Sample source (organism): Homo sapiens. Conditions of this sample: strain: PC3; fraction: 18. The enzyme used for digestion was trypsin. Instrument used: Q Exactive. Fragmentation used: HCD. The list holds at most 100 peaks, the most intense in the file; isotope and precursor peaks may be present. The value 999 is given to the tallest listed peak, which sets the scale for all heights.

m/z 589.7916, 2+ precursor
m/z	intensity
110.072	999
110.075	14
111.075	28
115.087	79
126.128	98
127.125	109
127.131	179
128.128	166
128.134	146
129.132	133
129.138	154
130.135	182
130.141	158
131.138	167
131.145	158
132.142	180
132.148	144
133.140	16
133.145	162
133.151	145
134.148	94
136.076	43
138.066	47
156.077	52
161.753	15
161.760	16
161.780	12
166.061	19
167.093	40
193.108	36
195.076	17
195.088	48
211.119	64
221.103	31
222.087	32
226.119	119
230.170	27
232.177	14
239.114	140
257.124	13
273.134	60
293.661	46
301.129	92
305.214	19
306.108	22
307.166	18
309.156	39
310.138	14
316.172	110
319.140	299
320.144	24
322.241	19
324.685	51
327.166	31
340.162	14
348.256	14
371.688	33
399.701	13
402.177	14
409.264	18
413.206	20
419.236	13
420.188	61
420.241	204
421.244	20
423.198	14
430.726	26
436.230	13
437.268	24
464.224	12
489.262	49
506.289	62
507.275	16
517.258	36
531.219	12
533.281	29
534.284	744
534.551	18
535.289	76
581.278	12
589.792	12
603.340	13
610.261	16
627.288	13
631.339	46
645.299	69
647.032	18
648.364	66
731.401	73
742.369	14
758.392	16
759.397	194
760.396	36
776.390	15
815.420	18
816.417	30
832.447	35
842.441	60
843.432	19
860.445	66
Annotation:
319.14,y2
420.19,y3
645.30,y5
420.24,b1
534.28,b2
631.34,b3
759.40,b4
860.45,b5
301.13,y2-H2O
402.18,y3-H2O
531.22,y4-NH3
627.29,y5-H2O
517.26,b2-NH3
742.37,b4-NH3
842.44,b5-H2O
506.29,a2
603.34,a3
731.40,a4
832.45,a5
581.28,precursor-NH3^2+
589.79,precursor^2+
211.12,int. TH-CO
221.10,int. TH-H2O
226.12,int. PQ
239.11,int. TH
309.16,int. PQT-H2O
327.17,int. PQT
340.16,int. NPQ
464.22,int. PQTH
110.07,immonium H
136.08,immonium Y
305.21,tag ion
126.13,reporter
127.13,reporter
127.13,reporter
128.13,reporter
128.13,reporter
129.13,reporter
129.14,reporter
130.14,reporter
130.14,reporter
131.14,reporter
131.15,reporter
132.14,reporter
132.15,reporter
133.14,reporter
133.15,reporter
133.15,reporter
134.15,reporter
111.08,immonium H 13C
320.14,y2 13C
421.24,b1 13C
535.29,b2 13C
760.40,b4 13C
Likeliest peptide: [TMTpro]-DNPQTHY
Confidence: fairly high, 90%
Competing matches: -
Elemental formula: C45[13C]7H76N12[15N]2O17 | Calculated mass: 1177.5688 Da | Error: -0.2 ppm | Taxon: Bos taurus | Neutral mass: 1177.569 Da | Peptide ends: one end was not made by the enzyme